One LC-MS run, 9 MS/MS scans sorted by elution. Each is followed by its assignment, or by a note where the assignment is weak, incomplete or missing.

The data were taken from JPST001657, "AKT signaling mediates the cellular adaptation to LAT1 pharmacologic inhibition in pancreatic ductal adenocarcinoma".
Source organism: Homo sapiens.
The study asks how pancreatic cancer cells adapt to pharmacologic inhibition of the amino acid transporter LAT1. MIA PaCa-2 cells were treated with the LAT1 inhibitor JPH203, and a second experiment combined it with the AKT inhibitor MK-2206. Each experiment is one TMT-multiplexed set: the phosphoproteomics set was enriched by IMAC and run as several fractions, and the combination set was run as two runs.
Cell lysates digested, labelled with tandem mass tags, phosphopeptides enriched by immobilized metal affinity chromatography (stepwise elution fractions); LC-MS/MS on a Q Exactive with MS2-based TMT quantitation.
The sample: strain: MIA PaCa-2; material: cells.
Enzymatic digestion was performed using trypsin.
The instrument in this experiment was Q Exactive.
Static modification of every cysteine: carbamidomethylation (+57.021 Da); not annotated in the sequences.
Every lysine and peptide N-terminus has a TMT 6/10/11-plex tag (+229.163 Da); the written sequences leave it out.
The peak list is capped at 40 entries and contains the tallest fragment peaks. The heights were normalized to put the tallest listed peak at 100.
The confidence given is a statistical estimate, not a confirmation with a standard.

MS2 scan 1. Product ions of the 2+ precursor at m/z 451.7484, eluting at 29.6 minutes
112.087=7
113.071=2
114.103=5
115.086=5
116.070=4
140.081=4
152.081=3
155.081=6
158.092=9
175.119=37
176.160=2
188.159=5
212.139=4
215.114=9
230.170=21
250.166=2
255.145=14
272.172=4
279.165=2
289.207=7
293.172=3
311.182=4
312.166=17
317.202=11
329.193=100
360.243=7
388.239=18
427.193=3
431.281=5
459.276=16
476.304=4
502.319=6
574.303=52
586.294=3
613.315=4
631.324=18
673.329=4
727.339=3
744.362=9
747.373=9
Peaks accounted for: 175.119 is y1 +R; 272.172 is y2 +P; 329.193 is y3 +G; 586.294 is y6 +AAD; 317.202 is b1 +S; 388.239 is b2 +A; 459.276 is b3 +A; 574.303 is b4 +D; 631.324 is b5 +G; 158.092 is y1-NH3; 255.145 is y2-NH3; 311.182 is y3-H2O; 312.166 is y3-NH3; 427.193 is y4-NH3; 613.315 is b5-H2O; 289.207 is a1; 360.243 is a2; 431.281 is a3; 155.081 is GP internal; 112.087 is imm(R-NH3); 230.170 is cleaved tag
First choice: SAADGPR
Est. probability: 99%
PTMs: only the fixed ones | Chemical formula: C34[13C]4H64N11[15N]O13 | Error: +0.2 ppm | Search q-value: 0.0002

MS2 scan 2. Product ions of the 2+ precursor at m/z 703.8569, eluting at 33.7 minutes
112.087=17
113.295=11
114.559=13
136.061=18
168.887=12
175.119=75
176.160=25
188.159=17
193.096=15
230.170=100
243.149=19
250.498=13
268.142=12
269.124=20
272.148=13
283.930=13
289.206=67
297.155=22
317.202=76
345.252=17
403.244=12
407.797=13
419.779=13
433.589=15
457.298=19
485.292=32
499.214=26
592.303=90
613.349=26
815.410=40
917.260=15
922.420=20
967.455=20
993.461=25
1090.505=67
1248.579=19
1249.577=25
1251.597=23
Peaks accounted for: 175.119 is y1 +R; 592.303 is y5; 922.420 is y8 +QSD; 993.461 is y9 +A; 1090.505 is y10 +P; 317.202 is b1 +S; 485.292 is b3 +PA; 613.349 is b4 +Q; 815.410 is b6 +SD; 289.206 is a1; 457.298 is a3; 297.155 is PAQ internal; 499.214 is PAQSD internal; 112.087 is imm(R-NH3); 230.170 is cleaved tag
First choice: SPAQSDSTTQR
Est. probability: 99%
PTMs: only the fixed ones | Chemical formula: C53[13C]4H96N17[15N]O23 | Error: -0.6 ppm | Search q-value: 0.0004

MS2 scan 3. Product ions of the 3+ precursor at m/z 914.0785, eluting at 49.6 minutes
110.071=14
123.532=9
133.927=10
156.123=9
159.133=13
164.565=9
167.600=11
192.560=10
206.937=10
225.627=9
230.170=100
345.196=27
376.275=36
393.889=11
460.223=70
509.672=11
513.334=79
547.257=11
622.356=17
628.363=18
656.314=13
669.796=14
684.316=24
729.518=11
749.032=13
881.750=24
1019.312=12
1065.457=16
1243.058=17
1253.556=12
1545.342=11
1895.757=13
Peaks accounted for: 376.275 is y1 +K; 513.334 is y2 +H; 628.363 is y3 +D; 622.356 is y6(2+) +EKE; 345.196 is b1 +D; 460.223 is b2 +D; 547.257 is b3 +S; 684.316 is b4 +H; 1065.457 is b15-H3PO4(2+); 110.071 is imm(H); 230.170 is cleaved tag
First choice: DDSHS(ph)AEDSEDEKEDHK
Est. probability: 75%
Other candidates: DDSHSAEDS(ph)EDEKEDHK 25%
Too few site-determining ions to place the modification firmly.

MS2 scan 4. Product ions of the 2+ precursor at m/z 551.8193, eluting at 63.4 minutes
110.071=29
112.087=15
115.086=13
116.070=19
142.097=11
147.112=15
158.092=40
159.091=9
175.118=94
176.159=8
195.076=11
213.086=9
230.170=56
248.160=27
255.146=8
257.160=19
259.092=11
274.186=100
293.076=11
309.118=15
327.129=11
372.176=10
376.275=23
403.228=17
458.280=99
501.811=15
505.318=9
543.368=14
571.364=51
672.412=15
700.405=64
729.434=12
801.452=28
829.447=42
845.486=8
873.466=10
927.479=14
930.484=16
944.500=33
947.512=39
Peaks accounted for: 175.118 is y1 +R; 274.186 is y2 +V; 403.228 is y3 +E; 458.280 is b2 +DL; 571.364 is b3 +I; 700.405 is b4 +E; 829.447 is b5 +E; 158.092 is y1-NH3; 257.160 is y2-NH3; 543.368 is a3; 672.412 is a4; 801.452 is a5; 259.092 is EE internal; 372.176 is IEE internal; 112.087 is imm(R-NH3); 230.170 is cleaved tag
First choice: DLIEEVR
Est. probability: 45%
Other candidates: DILEEVR 45%
The sequence fits with Ile and with Leu.

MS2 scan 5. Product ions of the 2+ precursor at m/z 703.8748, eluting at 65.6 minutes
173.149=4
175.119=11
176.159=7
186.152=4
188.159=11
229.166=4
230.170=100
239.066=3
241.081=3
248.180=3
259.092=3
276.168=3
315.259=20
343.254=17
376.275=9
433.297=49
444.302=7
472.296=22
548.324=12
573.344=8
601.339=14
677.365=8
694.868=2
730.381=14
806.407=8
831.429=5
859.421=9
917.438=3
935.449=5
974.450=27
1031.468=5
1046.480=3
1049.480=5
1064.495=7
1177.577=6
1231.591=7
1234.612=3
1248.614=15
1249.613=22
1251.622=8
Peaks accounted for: 376.275 is y1 +K; 433.297 is y2 +G; 548.324 is y3 +D; 677.365 is y4 +E; 806.407 is y5 +E; 935.449 is y6 +E; 1064.495 is y7 +E; 343.254 is b1 +L; 472.296 is b2 +E; 601.339 is b3 +E; 730.381 is b4 +E; 859.421 is b5 +E; 974.450 is b6 +D; 1031.468 is b7 +G; 917.438 is y6-H2O; 1046.480 is y7-H2O; 315.259 is a1; 444.302 is a2; 573.344 is a3; 831.429 is a5; 694.868 is prec-H2O(2+); 241.081 is EE-H2O internal; 259.092 is EE internal; 230.170 is cleaved tag
First choice: LEEEEDGK
Est. probability: 99%
PTMs: only the fixed ones | Chemical formula: C54[13C]8H101N11[15N]2O23 | Error: +0.6 ppm | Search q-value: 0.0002

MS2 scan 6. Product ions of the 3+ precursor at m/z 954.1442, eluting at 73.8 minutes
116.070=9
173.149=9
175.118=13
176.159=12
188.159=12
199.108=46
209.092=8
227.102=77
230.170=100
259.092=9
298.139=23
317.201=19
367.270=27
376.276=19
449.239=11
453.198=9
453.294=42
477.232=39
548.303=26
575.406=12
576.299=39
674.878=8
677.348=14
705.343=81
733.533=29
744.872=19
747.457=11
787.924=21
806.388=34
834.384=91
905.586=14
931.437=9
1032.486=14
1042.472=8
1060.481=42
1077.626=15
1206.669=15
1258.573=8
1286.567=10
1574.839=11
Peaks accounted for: 376.276 is y1 +K; 733.533 is y2 +K; 367.270 is y2(2+); 905.586 is y4 +GD; 453.294 is y4(2+); 1077.626 is y6 +GD; 1206.669 is y7 +E; 674.878 is y9(2+) +AA; 1574.839 is y11 +PE; 787.924 is y11(2+); 317.201 is b1 +S; 477.232 is b2 +C; 576.299 is b3 +V; 705.343 is b4 +E; 834.384 is b5 +E; 931.437 is b6 +P; 1060.481 is b7 +E; 1286.567 is b9 +PE; 1042.472 is b7-H2O; 449.239 is a2; 548.303 is a3; 677.348 is a4; 806.388 is a5; 1032.486 is a7; 1258.573 is a9; 199.108 is EP-CO internal; 209.092 is EP-H2O internal; 227.102 is EP internal; 259.092 is EE internal; 298.139 is PEA internal; 453.198 is EPEP internal; 230.170 is cleaved tag
First choice: SCVEEPEPEPEAAEGDGDKK
Est. probability: 99%
PTMs: only the fixed ones | Chemical formula: C112[13C]12H197N26[15N]3O45S | Error: +1.9 ppm | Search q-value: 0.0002

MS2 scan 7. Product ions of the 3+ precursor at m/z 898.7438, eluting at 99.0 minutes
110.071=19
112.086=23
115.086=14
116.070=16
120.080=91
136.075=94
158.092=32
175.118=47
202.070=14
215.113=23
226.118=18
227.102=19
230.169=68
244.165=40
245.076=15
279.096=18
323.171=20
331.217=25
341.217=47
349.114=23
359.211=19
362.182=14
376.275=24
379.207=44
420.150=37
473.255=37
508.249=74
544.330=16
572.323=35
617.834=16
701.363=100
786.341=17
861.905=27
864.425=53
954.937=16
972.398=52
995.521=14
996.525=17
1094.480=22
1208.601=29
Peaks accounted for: 175.118 is y1 +R; 379.207 is y3 +FG; 508.249 is y4 +E; 786.341 is y6 +YD; 972.398 is y8 +GE; 359.211 is b1 +E; 473.255 is b2 +N; 572.323 is b3 +V; 701.363 is b4 +E; 864.425 is b5 +Y; 861.905 is b12(2+); 954.937 is b14(2+) +GE; 158.092 is y1-NH3; 215.113 is y2-NH3; 362.182 is y3-NH3; 331.217 is a1; 544.330 is a3; 245.076 is DE internal; 279.096 is YD internal; 112.086 is imm(R-NH3); 120.080 is imm(F); 136.075 is imm(Y); 230.169 is cleaved tag
First choice: ENVEYIEREESDGEYDEFGR
Est. probability: 90%
PTMs: only the fixed ones | Chemical formula: C112[13C]4H169N28[15N]O45 | Error: +6.1 ppm | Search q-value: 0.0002

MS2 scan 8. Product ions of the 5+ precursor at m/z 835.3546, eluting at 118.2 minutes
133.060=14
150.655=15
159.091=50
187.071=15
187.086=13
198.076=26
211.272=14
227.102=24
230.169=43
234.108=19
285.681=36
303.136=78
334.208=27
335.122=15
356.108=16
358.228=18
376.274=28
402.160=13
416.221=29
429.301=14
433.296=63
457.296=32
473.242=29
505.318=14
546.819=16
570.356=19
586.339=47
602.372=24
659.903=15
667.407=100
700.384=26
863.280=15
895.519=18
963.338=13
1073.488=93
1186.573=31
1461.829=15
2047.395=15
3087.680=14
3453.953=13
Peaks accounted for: 376.274 is y1 +K; 433.296 is y2 +G; 570.356 is y3 +H; 285.681 is y3(2+); 667.407 is y4 +P; 334.208 is y4(2+); 895.519 is y6 +DL; 358.228 is b2 +GA; 457.296 is b3 +V; 586.339 is b4 +E; 700.384 is b5 +N; 1073.488 is b8 +EED; 1186.573 is b9 +L; 429.301 is a3; 187.071 is DA internal; 227.102 is PE internal; 159.091 is imm(W); 230.169 is cleaved tag
First choice: GAVENEEDLPELS(ph)DS(ph)GDEAAWEDEDDADLPHGK
Est. probability: 90%
PTMs: phosphorylation on S13 and phosphorylation on S15 | Chemical formula: C163[13C]8H258N40[15N]2O75P2 | Error: +0.4 ppm | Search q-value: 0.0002

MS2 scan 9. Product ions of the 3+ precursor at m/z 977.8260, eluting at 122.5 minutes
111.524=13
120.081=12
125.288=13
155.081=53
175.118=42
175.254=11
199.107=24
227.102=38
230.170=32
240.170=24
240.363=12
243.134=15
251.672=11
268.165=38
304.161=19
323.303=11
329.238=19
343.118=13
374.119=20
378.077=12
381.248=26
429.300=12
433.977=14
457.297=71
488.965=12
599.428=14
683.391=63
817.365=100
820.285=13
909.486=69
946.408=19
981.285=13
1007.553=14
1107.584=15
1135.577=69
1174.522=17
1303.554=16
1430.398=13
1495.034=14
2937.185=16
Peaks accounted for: 175.118 is y1 +R; 304.161 is y2 +E; 817.365 is y7; 946.408 is y8 +E; 1174.522 is y10 +VE; 1303.554 is y11 +E; 329.238 is b1 +V; 457.297 is b2 +Q; 683.391 is b4 +PE; 909.486 is b6 +PE; 1135.577 is b8 +PE; 429.300 is a2; 1107.584 is a8; 155.081 is PG internal; 199.107 is PE-CO internal; 227.102 is PE internal; 243.134 is LE internal; 268.165 is PGL internal; 381.248 is PGLL internal; 230.170 is cleaved tag
First choice: VQPEPEPEPGLLLEVEEPGTEEER
Est. probability: 90%
PTMs: only the fixed ones | Chemical formula: C125[13C]4H204N29[15N]O47 | Error: -1.3 ppm | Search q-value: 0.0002